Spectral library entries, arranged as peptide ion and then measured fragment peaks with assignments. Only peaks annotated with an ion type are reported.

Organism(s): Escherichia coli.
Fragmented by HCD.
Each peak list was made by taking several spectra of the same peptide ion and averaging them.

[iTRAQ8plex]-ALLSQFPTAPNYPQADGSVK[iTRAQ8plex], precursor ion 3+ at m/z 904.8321
mass=451.319, height=100 (y1)
mass=376.250, height=97 (b1)
mass=964.584, height=89 (b6)
mass=817.515, height=71 (b5)
mass=1105.621, height=70 (y8)
mass=489.335, height=58 (b2)
mass=694.445, height=53 (y4)
mass=602.422, height=50 (b3)
mass=305.212, height=48 (tag ion)
mass=375.169, height=39 (PNY internal)
mass=553.316, height=37 (y8(2+))
mass=136.077, height=36 (imm(Y))
mass=880.513, height=33 (y6)
mass=1233.722, height=26 (b9)
mass=936.587, height=24 (a6)
mass=101.072, height=23 (imm(Q))
Estimated confidence: confident

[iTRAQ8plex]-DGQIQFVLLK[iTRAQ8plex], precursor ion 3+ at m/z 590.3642
mass=605.322, height=100 (b3)
mass=451.319, height=68 (y1)
mass=846.466, height=54 (b5)
mass=564.404, height=43 (y2)
mass=718.407, height=33 (b4)
mass=420.240, height=31 (b1)
mass=677.489, height=30 (y3)
mass=101.072, height=24 (imm(Q))
mass=993.536, height=24 (b6)
mass=242.152, height=13 (QI internal)
mass=577.327, height=11 (a3)
mass=477.262, height=10 (b2)
mass=305.212, height=10 (tag ion)
mass=219.151, height=10 (FV-CO internal)
mass=776.558, height=8 (y4)
mass=1092.604, height=8 (b7)
mass=690.413, height=7 (a4)
mass=247.146, height=6 (FV internal)
mass=923.627, height=6 (y5)
Estimated confidence: confident

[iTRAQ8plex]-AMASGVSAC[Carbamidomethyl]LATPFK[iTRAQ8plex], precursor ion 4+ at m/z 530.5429
mass=376.250, height=100 (b1)
mass=451.319, height=77 (y1)
mass=695.444, height=60 (y3)
mass=507.292, height=57 (b2)
mass=133.044, height=52 (imm(C(cam)))
mass=722.383, height=41 (b5)
mass=104.054, height=40 (imm(M))
mass=598.390, height=36 (y2)
mass=348.223, height=29 (y3(2+))
mass=305.213, height=28 (tag ion)
mass=578.329, height=28 (b3)
mass=319.110, height=16 (SAC[Carbamidomethyl] internal)
Estimated confidence: confident